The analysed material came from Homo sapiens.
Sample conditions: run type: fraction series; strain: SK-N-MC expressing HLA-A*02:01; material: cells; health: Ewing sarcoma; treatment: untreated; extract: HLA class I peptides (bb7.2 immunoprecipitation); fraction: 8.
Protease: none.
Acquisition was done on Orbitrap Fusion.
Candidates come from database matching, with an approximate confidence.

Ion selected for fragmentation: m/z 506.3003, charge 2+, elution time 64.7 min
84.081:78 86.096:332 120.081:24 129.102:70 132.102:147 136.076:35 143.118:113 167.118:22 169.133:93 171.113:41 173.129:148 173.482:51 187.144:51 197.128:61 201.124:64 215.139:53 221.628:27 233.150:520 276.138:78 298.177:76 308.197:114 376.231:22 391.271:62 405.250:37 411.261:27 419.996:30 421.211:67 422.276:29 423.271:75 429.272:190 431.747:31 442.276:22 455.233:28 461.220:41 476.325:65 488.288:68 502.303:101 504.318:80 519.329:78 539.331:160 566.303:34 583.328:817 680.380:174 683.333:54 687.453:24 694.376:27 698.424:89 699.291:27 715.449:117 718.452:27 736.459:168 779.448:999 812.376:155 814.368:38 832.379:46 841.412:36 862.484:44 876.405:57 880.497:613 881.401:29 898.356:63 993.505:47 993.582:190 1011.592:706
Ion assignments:
mz,ion
132.102,y1+
233.150,y2+
429.272,y4+
736.459,y7+
276.138,b2+
583.328,b5+
680.380,b6+
779.448,b7+
880.497,b8+
215.139,y2-H2O+
411.261,y4-H2O+
718.452,y7-H2O+
519.329,b5-CH4SO+
566.303,b5-NH3+
715.449,b7-CH4SO+
862.484,b8-H2O+
431.747,b8-H2O++
1011.592,prec+
169.133,int PV-CO
173.129,int VT-CO
197.128,int PV
201.124,int VT
298.177,int PVT
308.197,int PPL
405.250,int PPLP
455.233,int M(ox)PPL
504.318,int PPLPV
84.081,immonium K-NH3
86.096,immonium L/I
Peptide: KM(ox)PPLPVTL (99%)
Modifications: oxidation on M2 | Elemental formula: C47H82N10O12S | Precursor mass error: +2.6 ppm | Matched intensity: 74% | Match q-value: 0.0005 | Protein match: Mitochondrial import receptor subunit TOM40B (TOMM40L, Q969M1) | Species: Homo sapiens | Precursor neutral mass: 1010.586 Da